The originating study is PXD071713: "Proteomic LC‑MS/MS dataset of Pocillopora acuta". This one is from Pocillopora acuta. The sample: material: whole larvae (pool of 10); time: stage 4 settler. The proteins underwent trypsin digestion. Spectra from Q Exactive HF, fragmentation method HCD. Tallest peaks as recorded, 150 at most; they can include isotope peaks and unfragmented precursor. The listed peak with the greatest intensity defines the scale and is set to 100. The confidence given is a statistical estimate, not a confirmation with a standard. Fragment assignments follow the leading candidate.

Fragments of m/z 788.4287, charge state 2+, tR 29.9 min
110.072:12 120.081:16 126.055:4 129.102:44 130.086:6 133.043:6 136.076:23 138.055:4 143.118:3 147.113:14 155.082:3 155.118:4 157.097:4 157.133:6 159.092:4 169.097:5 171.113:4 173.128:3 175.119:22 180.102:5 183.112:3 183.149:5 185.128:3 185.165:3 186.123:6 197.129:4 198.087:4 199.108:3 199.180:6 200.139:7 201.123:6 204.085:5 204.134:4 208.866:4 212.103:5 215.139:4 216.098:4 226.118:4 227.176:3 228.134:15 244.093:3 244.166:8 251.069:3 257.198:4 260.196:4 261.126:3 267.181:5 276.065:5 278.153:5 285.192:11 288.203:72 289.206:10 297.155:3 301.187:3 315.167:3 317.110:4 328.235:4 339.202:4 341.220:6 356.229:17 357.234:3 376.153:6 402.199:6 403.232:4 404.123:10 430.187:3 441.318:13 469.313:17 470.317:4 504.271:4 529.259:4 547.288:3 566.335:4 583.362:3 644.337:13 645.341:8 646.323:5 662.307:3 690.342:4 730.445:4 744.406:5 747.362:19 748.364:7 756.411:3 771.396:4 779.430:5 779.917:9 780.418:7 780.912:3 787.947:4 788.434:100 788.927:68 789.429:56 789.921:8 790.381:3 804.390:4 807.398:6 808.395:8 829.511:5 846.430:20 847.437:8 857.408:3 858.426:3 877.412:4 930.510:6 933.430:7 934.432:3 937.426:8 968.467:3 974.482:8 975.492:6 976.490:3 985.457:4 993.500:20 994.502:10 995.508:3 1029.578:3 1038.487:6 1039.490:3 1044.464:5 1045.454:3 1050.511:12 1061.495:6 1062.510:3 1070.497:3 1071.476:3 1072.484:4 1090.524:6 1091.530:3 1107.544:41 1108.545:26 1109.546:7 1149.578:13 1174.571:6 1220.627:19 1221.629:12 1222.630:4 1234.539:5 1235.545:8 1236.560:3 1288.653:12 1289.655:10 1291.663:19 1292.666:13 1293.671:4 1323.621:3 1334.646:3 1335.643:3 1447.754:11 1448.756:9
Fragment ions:
F immonium: 120.081
int GV-CO: 129.102
int VA-CO: 143.118
int GV: 157.097
int AI-CO: 157.133
b2-NH3: 169.097
int VA: 171.113
int VT-CO: 173.128
y1: 175.119
int VT-H2O: 183.112
int AI: 185.128
b2: 186.123
int TN-H2O: 198.087
int IN-CO: 200.139
int VT: 201.123
int TN: 216.098
int IN: 228.134
int NE: 244.093
a3: 257.198
b3-H2O: 267.181
b3: 285.192
y2: 288.203
y2 M+1: 289.206
int VTN-H2O: 297.155
int VTN: 315.167
a4: 328.235
b4-NH3: 339.202
int GVAI: 341.220
b4: 356.229
b4 M+1: 357.234
y3: 403.232
a5: 441.318
b5: 469.313
b5 M+1: 470.317
b6-NH3: 566.335
b6: 583.362
y6: 747.362
y6 M+1: 748.364
parent-H2O++: 779.430
parent-NH3++: 779.917
parent-NH3++ M+1: 780.418
y7: 846.430
y7 M+1: 847.437
y8: 993.500
y8 M+1: 994.502
y8 M+2: 995.508
y9-NH3: 1090.524
y9-NH3 M+1: 1091.530
y9: 1107.544
y9 M+1: 1108.545
y9 M+2: 1109.546
y10: 1220.627
y10 M+1: 1221.629
y10 M+2: 1222.630
b12: 1288.653
b12 M+1: 1289.655
y11: 1291.663
y11 M+1: 1292.666
y11 M+2: 1293.671
y13: 1447.754
y13 M+1: 1448.756
Peptide call: KGVAINFVTNEDIR
How sure: 99%
PTMs: none; Chemical formula: C69H114N20O22; Precursor error: +0.8 ppm; Explained intensity: 49%; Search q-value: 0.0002; Protein: RNA helicase (pdam_00023652, A0A3M6TQ04); Residues the ladder does not order: T9-E11
Probably mixed in: C(+57.02)DQLQENWDELK [z=2] - y1 147.113, y2 260.196, b2 276.065, b3 404.123, y5 690.342, y6 804.390, y7 933.430, y8 1061.495, y9 1174.571